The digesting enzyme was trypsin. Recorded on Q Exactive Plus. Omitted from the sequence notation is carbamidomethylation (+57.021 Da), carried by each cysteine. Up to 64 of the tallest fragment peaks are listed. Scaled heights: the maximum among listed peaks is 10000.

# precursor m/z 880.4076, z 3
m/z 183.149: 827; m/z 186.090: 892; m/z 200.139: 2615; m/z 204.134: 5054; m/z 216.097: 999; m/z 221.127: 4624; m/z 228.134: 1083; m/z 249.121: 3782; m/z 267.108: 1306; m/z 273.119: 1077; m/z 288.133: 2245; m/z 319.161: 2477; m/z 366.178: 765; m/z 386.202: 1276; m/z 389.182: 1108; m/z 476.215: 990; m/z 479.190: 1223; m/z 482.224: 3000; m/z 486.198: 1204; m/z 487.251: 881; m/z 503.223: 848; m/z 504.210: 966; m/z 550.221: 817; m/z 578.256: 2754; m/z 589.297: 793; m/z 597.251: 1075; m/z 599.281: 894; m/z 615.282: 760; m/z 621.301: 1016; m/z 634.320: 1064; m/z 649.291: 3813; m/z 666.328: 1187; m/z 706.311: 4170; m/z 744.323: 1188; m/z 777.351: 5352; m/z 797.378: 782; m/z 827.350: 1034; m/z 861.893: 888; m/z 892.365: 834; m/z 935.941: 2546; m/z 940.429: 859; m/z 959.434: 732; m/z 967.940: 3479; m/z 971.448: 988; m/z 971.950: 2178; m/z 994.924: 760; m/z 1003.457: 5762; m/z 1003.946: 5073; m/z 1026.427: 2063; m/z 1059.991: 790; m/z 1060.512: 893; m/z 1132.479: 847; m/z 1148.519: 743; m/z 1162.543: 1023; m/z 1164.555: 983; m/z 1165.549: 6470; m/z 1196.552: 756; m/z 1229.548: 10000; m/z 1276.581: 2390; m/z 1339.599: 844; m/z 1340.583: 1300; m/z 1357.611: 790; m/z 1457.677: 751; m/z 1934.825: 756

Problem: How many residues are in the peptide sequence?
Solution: Residue count: 23.

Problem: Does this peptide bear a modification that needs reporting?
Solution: Yes, the peptide carries oxidation on M17.

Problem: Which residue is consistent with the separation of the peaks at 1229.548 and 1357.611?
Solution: A residue mass of 128.059, that of glutamine (Q), matches the observed gap of 128.063.

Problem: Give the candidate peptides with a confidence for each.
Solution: FTGTNIAPDEHVQPQLM[Oxidation]FDYDGK - 0.99

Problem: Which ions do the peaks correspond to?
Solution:
204.134,y2
319.161,y3
482.224,y4
597.251,y5
744.323,y6
1229.548,y10
615.282,y10++
1357.611,y11
797.378,y13++
861.893,y14++
967.940,y16++
1003.457,y17++
1059.991,y18++
249.121,b2
634.320,b6
1165.549,y10-CH4SO
1339.599,y11-H2O
1340.583,y11-NH3
935.941,y16-CH4SO++
959.434,y16-NH3++
971.448,y17-CH4SO++
994.924,y17-NH3++
288.133,b3-H2O
389.182,b4-H2O
503.223,b5-H2O
504.210,b5-NH3
221.127,a2
200.139,NI-CO internal
216.097,TN internal
228.134,NI internal
267.108,EH internal
273.119,GTN internal
366.178,EHV internal
386.202,GTNI internal
479.190,PDEH internal
578.256,PDEHV internal
706.311,PDEHVQ internal
971.950,y17-CH4SO++ isotope

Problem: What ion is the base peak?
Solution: Ion y10 is the peak at m/z 1229.548: the last 10 residues (PQLMFDYDGK), charge 1+.

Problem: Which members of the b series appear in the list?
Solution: b2 and b6.

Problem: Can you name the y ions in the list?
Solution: y2, y3, y4, y5, y6, y10, y11, y13, y14, y16, y17 and y18.

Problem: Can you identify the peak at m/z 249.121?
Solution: m/z 249.121 is b2: the first 2 residues (FT), charge 1+.